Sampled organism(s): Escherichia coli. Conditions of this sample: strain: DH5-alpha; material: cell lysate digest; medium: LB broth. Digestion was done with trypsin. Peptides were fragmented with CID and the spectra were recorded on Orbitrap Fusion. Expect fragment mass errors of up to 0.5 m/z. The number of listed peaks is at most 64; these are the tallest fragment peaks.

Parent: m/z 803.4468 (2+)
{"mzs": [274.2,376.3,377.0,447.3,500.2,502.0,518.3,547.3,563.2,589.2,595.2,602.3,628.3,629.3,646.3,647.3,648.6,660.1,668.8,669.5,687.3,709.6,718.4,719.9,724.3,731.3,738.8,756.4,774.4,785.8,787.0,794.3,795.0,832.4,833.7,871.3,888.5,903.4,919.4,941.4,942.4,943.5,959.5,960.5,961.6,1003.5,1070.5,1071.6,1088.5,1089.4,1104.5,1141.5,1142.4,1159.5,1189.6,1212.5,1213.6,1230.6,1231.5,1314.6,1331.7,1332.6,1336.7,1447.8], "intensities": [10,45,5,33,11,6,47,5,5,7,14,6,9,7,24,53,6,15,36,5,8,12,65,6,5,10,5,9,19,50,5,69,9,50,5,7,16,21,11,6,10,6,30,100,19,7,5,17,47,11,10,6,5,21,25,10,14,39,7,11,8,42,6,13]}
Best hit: VAVFTQGANAEAAK[+229.1629]
Confidence: near certain
Chemical formula: C68[13C]4H117N18[15N]O22; Calculated monoisotopic mass: 1604.8725 Da; Mass error: +4.1 ppm; Intensity explained: 73%; Cleavages seen: 9 of 13; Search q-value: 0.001; Order not fixed by the main ion series: V1-V3, T5-Q6, E11-A12
Fragment ions:
m/z 376.3: y1 +K[+229.1629]
m/z 447.3: y2 +A
m/z 647.3: y4 +EA
m/z 718.4: y5 +A
m/z 832.4: y6 +N
m/z 903.4: y7 +A
m/z 960.5: y8 +G
m/z 1189.6: y10 +TQ
m/z 595.2: y10++
m/z 1336.7: y11 +F
m/z 668.8: y11++
m/z 646.3: b6
m/z 774.4: b8 +GA
m/z 888.5: b9 +N
m/z 959.5: b10 +A
m/z 1159.5: b12 +EA
m/z 1230.6: b13 +A
m/z 500.2: b5-H2O
m/z 628.3: b6-H2O
m/z 756.4: b8-H2O
m/z 871.3: b9-NH3
m/z 941.4: b10-H2O
m/z 942.4: b10-NH3
m/z 1141.5: b12-H2O
m/z 1212.5: b13-H2O
m/z 1213.6: b13-NH3
m/z 518.3: y3 or b5
m/z 1071.6: y9-NH3 or b11-NH3
m/z 1088.5: y9 or b11
m/z 794.3: parent-H2O++
m/z 961.6: y8 M+1
m/z 1231.5: b13 M+1